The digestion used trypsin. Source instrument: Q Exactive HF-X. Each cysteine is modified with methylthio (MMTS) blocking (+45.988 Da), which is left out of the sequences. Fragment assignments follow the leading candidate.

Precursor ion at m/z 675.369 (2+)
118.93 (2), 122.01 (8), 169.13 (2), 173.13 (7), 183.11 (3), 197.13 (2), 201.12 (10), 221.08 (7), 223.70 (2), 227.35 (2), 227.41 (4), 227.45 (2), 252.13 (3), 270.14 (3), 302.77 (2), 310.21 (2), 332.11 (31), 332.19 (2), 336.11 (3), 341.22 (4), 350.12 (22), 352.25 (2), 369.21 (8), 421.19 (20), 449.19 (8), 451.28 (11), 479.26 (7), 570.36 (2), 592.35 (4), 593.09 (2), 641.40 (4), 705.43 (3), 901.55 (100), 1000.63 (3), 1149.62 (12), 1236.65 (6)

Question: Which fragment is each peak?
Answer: 332.19: y3+ +ANK | 479.26: y4+ +F | 592.35: y5+ +I | 705.43: y6+ +L | 901.55: y8+ +PV | 451.28: y8++ | 1000.63: y9+ +V | 1149.62: y10+ +C | 1236.65: y11+ +S | 201.12: b2+ +LS | 350.12: b3+ +C | 449.19: b4+ +V | 183.11: b2-H2O+ | 332.11: b3-H2O+ | 173.13: a2+ | 421.19: a4+ | 169.13: internal VP-CO | 197.13: internal VP | 310.21: internal PVL | 336.11: internal SCV | 570.36: internal PVLIF | 641.40: internal PVLIFA

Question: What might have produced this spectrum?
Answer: LSCVPVLIFANK
How sure: 99%